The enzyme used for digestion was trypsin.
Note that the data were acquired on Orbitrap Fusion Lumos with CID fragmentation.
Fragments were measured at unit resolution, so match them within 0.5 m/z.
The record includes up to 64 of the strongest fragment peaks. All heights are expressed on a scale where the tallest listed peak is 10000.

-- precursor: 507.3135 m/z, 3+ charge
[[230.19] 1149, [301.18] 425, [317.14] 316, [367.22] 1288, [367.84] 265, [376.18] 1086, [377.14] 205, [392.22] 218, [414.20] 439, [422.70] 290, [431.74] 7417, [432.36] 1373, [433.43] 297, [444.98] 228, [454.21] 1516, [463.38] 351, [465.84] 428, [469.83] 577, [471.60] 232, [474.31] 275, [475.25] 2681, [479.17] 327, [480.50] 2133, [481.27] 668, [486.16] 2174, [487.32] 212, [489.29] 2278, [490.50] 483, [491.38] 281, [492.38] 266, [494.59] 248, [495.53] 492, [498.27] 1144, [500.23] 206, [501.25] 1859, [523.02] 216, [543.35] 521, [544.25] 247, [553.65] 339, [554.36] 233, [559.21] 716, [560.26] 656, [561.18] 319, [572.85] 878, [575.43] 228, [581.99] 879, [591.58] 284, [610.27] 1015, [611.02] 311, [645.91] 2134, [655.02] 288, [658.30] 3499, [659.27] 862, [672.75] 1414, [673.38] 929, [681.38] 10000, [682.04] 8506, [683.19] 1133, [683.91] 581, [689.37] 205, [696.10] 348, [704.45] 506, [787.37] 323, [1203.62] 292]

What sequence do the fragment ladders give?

Precursor at m/z 507.3135 and 3+, hence neutral mass 1518.919 Da.

b series from the N-terminal end, starting value H+ (1.007):
b1 301.18: +300.17 = A with the terminal +229.16
b2 414.20: +113.02 = L/I
b3 543.35: +129.15 = E
b4 658.30: +114.95 = D
b5 787.37: +129.07 = E
Delta mass, final b ion to full peptide (MH+ minus water): 714.55 = a mass that would fit K(+229.16) + K(+229.16)

From these steps alone: [+229.1629]-ALEDE[714.55]. Leu and Ile weigh the same, so both are written L.

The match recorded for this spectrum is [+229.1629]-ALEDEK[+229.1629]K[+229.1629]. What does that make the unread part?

K[+229.1629]K[+229.1629] weighs 714.516, for the gap of 714.55.
Its calculated mass is 1518.923 Da, and the precursor gives 1518.919.

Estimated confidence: near certain
What each peak is: 301.18 [b(1)], 367.22 [y(2)++], 376.18 [y(1)], 377.14 [y(1) isotope], 414.20 [b(2)], 431.74 [y(3)++], 480.50 [y(4)-H2O++], 489.29 [y(4)++], 543.35 [b(3)], 544.25 [b(3) isotope], 572.85 [b(6)++], 610.27 [y(6)++], 658.30 [b(4)], 659.27 [b(4) isotope], 787.37 [b(5)]